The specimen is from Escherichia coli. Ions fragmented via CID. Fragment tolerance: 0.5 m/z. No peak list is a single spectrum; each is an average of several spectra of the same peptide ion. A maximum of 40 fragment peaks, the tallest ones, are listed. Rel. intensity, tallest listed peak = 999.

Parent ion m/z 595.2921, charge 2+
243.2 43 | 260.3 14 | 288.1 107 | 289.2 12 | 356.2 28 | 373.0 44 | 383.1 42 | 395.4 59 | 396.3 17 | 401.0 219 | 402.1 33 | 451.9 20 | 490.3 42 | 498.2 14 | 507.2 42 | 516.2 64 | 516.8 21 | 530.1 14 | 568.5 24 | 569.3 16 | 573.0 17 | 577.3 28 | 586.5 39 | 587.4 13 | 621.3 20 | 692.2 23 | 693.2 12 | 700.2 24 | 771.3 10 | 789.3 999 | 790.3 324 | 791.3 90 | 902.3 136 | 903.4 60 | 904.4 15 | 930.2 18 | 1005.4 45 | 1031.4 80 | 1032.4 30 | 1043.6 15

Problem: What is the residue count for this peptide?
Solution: 11 residues long.

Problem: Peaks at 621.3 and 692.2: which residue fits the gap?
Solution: Gap: 70.9 | Match: alanine (A) | Residue mass: 71.0

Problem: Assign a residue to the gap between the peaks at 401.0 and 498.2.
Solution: The gap amounts to 97.2; the matching residue is proline (P) at residue mass 97.1.

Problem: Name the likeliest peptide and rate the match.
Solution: SAELPAMDDLK
Confidence: 99%
Close rivals: n/a

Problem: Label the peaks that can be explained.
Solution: 243.2 [y2-NH3] | 288.1 [b3] | 383.1 [b4-H2O] | 401.0 [b4] | 402.1 [b4 iso1] | 490.3 [y4] | 498.2 [b5] | 507.2 [y9-H2O 2+] | 516.2 [y9 2+] | 621.3 [y5] | 692.2 [y6] | 693.2 [y6 iso1] | 700.2 [b7] | 771.3 [y7-H2O] | 789.3 [y7] | 790.3 [y7 iso1] | 902.3 [y8] | 903.4 [y8 iso1] | 1031.4 [y9] | 1032.4 [y9 iso1]